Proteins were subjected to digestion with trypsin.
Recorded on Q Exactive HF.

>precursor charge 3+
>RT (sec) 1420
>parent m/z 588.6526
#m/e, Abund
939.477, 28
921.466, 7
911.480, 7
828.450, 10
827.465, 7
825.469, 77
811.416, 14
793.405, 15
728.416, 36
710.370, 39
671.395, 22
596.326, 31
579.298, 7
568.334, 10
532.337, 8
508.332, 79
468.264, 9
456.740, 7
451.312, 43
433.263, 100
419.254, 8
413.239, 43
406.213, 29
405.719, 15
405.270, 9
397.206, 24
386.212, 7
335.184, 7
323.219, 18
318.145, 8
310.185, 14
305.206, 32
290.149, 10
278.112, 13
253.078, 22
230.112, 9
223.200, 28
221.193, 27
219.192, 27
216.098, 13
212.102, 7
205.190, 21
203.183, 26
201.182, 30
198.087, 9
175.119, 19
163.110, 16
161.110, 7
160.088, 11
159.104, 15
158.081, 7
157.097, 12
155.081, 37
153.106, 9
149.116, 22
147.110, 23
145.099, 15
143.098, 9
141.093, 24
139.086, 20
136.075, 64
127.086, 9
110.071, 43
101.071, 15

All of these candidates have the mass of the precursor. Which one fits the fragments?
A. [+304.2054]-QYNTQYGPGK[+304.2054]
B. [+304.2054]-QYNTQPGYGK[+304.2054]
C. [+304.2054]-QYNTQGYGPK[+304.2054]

It's B: [+304.2054]-QYNTQPGYGK[+304.2054]. The b and y ion matches total 9 for A, 11 for B and 8 for C.

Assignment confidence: confident, 99%
What each peak is:
101.071 immonium Q
127.086 internal-PG-28
136.075 immonium Y
155.081 internal-PG
212.102 internal-TQ-18
230.112 internal-TQ
278.112 internal-YN
305.206 whole tag
405.270 a1
413.239 y5(2+)
433.263 b1
451.312 y1
508.332 y2
568.334 a2
579.298 b2-17
596.326 b2
671.395 y3
710.370 b3
728.416 y4
793.405 b4-18
811.416 b4
825.469 y5
911.480 a5
921.466 b5-18
939.477 b5